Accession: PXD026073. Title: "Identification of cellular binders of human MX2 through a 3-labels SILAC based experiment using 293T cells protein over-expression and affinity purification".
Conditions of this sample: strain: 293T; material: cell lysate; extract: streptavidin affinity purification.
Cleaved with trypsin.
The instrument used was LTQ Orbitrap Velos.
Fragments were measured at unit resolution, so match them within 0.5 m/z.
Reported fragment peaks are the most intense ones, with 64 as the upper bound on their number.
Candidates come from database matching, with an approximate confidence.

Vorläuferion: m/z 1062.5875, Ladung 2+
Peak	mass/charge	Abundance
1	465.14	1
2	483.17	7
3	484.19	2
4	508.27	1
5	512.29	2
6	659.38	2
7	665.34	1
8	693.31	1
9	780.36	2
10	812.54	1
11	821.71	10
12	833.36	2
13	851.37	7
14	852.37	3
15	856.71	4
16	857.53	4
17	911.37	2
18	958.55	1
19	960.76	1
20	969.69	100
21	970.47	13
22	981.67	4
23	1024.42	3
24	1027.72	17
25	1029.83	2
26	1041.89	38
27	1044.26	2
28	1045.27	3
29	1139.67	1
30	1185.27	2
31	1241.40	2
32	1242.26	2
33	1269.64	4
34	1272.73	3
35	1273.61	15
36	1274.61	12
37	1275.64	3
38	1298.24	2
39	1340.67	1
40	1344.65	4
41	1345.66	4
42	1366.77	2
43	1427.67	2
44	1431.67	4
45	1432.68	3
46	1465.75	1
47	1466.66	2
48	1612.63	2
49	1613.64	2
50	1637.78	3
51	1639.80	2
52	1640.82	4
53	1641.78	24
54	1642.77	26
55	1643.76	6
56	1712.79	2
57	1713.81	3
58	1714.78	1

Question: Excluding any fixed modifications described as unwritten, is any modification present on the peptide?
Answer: Yes, a heavy SILAC label on K21.

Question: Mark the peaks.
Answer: 512.29 y(4), 659.38 y(5) +F, 958.55 y(8) +SLV, 1273.61 y(11) +PAF, 1344.65 y(12) +A, 1431.67 y(13) +S, 1641.78 y(15) +PL, 821.71 y(15) 2+, 969.69 y(19) 2+, 483.17 b(6), 780.36 b(9) +PLS, 851.37 b(10) +A, 1465.75 b(16), 1612.63 b(17) +F, 465.14 b(6)-H2O, 484.19 b(6) 13C, 852.37 b(10) 13C, 1274.61 y(11) 13C, 1345.66 y(12) 13C, 1432.68 y(13) 13C, 1613.64 b(17) 13C, 1642.77 y(15) 13C

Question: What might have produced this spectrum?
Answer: GEPGAAPLSAPAFSLVFPFLK[Label:13C(6)15N(2)] [0.99]

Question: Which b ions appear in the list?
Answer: b6, b9, b10, b16 and b17.

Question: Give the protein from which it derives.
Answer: Stalled ribosome sensor GCN1 (GCN1, Q92616), residues 966 to 986.

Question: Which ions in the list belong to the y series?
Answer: y4, y5, y8, y11, y12, y13, y15 and y19.